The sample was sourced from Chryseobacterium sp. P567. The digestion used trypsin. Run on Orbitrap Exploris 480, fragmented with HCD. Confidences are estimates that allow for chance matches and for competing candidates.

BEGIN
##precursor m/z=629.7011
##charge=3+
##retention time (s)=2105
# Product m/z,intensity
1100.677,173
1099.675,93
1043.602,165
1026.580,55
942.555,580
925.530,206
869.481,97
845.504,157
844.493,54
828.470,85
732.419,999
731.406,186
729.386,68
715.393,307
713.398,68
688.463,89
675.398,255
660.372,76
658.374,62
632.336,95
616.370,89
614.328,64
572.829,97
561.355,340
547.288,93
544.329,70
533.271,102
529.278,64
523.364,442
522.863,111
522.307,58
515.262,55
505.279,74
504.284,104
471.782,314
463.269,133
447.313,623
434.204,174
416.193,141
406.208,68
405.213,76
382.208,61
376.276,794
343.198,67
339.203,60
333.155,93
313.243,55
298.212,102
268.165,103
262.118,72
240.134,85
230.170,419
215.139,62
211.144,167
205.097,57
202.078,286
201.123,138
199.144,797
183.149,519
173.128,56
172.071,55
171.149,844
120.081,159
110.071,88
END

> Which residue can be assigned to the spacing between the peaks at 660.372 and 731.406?
The match is alanine (A): gap 71.034, residue mass 71.037.

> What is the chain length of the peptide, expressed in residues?
Number of residues: 17.

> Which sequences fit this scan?
#1 VVVTGFGAITPIGNNAK(+229.16) [near certain, 99%]

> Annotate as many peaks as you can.
732.419 (y5) | 171.149 (a2) | 199.144 (b2) | 376.276 (y1) | 447.313 (y2) | 942.555 (y7) | 183.149 (internal-PI-CO) | 230.170 (whole tag) | 561.355 (y3) | 471.782 (y7^2) | 715.393 (y5-NH3) | 675.398 (y4) | 925.530 (y7-NH3) | 731.406 (b8) | 211.144 (internal-PI) | 1043.602 (y8) | 120.081 (imm. F) | 845.504 (y6) | 201.123 (internal-VT) | 463.269 (y7-NH3^2) | 268.165 (internal-PIG) | 298.212 (b3) | 333.155 (internal-GFGA) | 828.470 (y6-NH3) | 660.372 (b7) | 405.213 (internal-VTGF) | 262.118 (internal-GFG) | 544.329 (y3-NH3) | 713.398 (b8-H2O) | 343.198 (internal-GAIT) | 215.139 (internal-IT) | 658.374 (y4-NH3) | 382.208 (internal-PIGN) | 522.307 (y8^2) | 205.097 (internal-GF) | 173.128 (internal-VT-CO) | 1026.580 (y8-NH3) | 172.071 (internal-GN) | 844.493 (b9)